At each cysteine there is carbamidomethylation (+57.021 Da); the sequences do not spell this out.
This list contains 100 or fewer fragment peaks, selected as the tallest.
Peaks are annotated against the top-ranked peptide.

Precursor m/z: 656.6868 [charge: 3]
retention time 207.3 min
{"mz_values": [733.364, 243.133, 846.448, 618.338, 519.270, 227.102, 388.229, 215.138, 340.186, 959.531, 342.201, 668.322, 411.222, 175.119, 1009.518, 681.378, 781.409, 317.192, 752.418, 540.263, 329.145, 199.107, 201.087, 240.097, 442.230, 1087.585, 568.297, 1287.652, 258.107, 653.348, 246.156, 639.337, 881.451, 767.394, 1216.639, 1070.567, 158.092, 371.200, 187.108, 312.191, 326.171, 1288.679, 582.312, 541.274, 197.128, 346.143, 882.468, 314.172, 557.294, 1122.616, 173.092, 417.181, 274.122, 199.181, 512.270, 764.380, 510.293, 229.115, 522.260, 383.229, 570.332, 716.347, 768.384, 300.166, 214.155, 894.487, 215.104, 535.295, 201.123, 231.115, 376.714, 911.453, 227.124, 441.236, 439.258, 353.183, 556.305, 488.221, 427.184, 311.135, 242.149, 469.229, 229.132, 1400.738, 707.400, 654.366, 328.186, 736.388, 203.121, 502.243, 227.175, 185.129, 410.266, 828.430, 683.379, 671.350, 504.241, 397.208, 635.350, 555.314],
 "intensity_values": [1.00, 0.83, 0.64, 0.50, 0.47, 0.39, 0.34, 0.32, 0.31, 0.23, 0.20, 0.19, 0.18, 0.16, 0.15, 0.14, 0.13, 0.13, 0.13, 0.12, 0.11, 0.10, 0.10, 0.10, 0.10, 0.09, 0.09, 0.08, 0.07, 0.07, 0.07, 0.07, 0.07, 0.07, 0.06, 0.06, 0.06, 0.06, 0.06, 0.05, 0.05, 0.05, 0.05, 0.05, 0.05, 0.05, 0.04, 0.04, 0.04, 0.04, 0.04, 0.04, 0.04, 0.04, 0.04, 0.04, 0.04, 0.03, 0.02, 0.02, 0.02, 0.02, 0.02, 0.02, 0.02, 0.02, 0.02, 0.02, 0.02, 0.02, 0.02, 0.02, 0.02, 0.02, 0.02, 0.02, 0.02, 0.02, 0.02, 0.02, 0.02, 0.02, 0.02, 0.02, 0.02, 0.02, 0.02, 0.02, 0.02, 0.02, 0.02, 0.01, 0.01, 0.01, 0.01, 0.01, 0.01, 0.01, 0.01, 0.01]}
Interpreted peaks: y1-NH3 = 158.092, int(AE-CO) = 173.092, y1 = 175.119, int(IA) = 185.129, int(DV-CO) = 187.108, int(VP) = 197.128, int(PE-CO) = 199.107, int(LI-CO) = 199.181, int(AE) = 201.087, int(EV-CO) = 201.123, int(VM-CO) = 203.121, int(QL-CO) = 214.155, int(DV) = 215.104, a2 = 215.138, int(PE) = 227.102, int(LI) = 227.175, int(EV) = 229.115, y2-NH3 = 229.132, int(VM) = 231.115, int(EQ-H2O) = 240.097, int(QL) = 242.149, b2 = 243.133, y2 = 246.156, int(EQ) = 258.107, int(MAA) = 274.122, y3-NH3 = 300.166, int(AEQ-H2O) = 311.135, int(EIA) = 314.172, y3 = 317.192, int(EVP) = 326.171, int(IDV) = 328.186, int(AEQ) = 329.145, int(PEI) = 340.186, b3 = 342.201, int(DVM) = 346.143, y4-NH3 = 371.200, y4 = 388.229, int(PEIA) = 411.222, int(DVMA) = 417.181, b4 = 439.258, int(IAEQ) = 442.230, y5-NH3 = 502.243, y5 = 519.270, y10-H2O(2+) = 535.295, int(PEIAE) = 540.263, b5 = 568.297, y6 = 618.338, int(PEIAEQ) = 668.322, b6 = 681.378, y7-NH3 = 716.347, y7 = 733.364, b7 = 752.418, y8-H2O = 828.430, y8 = 846.448, b8 = 881.451, y9 = 959.531, b9 = 1009.518, y10-NH3 = 1070.567, y10 = 1087.585, y11 = 1216.639, y13 = 1400.738
Best match: IEVPEIAEQLIDVMAAAR
Reliability: 99%
Mods: none
Formula: C86H146N22O28S
Calculated monoisotopic mass: 1967.0398 Da
Explained intensity: 87%
Protein match: Transcription termination/antitermination protein NusA (nusA, Q9HV54)
Measured neutral mass: 1967.039 Da

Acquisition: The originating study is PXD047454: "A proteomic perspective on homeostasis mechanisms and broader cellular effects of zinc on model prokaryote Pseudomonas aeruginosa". Species: Pseudomonas aeruginosa PAO1. Proteomic study of how zinc availability affects Pseudomonas aeruginosa, comparing cultures grown in M9 minimal medium with or without 14.2 µM added Zn2+. Strain MPAO1 and a cntM knockout unable to make the zinc-complexing metabolite pseudopaline were used, with biological triplicates analysed by both DDA and DIA. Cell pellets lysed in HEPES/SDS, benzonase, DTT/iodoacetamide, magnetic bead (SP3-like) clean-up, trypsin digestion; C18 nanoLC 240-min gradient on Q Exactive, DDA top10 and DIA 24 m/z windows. Experimental condition: material: cells; medium: M9 minimal medium; time: 16 h (mid-log phase). Proteins were proteolysed with trypsin. What were the spectra measured on? Q Exactive.